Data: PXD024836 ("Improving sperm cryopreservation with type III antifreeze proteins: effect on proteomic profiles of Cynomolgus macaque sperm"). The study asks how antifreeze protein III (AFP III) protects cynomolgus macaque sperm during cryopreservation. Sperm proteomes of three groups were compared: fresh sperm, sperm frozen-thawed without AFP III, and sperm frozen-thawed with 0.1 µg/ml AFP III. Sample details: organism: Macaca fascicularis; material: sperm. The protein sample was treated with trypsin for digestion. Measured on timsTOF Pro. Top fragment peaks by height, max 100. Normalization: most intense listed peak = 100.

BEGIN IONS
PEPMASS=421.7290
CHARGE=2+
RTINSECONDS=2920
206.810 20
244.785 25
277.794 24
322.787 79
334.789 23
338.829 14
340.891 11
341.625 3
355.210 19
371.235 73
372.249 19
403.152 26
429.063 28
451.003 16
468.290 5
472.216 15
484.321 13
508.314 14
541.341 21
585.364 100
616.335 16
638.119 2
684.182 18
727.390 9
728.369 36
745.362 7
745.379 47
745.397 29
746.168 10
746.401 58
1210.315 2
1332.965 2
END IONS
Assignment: PC[+57.0215]TLPVR
Conf.: very strong
Mods: carbamidomethylation on C2 | Calculated monoisotopic mass: 841.4480 Da | Cleavage: one end was not made by the enzyme | Order not fixed by the main ion series: P5-R7
Ion assignments: y3 = 371.235; y4 = 484.321; y5 = 585.364; y6 = 745.397; b4 = 472.216; y6-NH3 = 728.369